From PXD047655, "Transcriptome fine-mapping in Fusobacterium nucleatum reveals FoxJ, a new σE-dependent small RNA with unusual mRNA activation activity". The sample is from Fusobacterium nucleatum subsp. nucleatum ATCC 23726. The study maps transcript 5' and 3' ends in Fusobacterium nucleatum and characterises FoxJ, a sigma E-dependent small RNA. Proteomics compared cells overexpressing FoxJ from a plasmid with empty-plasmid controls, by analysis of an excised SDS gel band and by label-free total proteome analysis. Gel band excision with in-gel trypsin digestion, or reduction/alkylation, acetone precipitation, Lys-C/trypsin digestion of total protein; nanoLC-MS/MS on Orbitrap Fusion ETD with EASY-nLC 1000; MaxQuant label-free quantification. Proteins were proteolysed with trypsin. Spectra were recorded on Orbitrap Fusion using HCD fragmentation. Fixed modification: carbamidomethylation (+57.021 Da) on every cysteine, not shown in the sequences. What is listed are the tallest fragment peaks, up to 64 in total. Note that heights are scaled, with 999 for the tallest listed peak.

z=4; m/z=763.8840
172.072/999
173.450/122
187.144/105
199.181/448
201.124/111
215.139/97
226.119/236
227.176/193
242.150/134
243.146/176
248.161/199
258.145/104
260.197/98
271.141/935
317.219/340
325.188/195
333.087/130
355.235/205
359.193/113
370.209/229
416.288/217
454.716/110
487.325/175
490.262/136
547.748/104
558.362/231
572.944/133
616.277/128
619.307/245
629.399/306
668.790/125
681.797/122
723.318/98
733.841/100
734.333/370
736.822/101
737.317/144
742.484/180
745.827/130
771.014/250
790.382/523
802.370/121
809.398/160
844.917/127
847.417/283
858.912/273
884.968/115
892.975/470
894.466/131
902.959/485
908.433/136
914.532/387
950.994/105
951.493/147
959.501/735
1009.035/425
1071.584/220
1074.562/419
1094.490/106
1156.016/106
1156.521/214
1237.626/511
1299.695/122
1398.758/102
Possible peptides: {"ILQMHAN[Deamidated]NREEIEHVYCGDIAAAVGLK": 0.85, "ILQMHANN[Deamidated]REEIEHVYCGDIAAAVGLK": 0.10}
Modified residues: deamidation on N7 | Elemental formula: C131H210N38O42S2 | Precursor mass error: +5.3 ppm | Backbone bonds with an ion: 15 of 26 | Protein: Elongation factor G (fusA, Q8R602) | Organism: Fusobacterium nucleatum | Neutral mass: 3051.507 Da | Residues the ladder does not order: M4-N7, N8-E13, G18-D19, L26-K27
What each peak is for the leading candidate: y2 (260.20), y3 (317.22), y4 (416.29), y5 (487.33), y6 (558.36), y7 (629.40), y8 (742.48), y10 (914.53), y11 (1074.56), y12 (1237.63), b2 (227.18), b3 (355.24), b7 (809.40), b13++ (790.38), b14++ (858.91), b14+++ (572.94), b19++ (1156.02), b19+++ (771.01), a2 (199.18), internal AAV (242.15), internal CGD (333.09), b19++ iso1 (1156.52)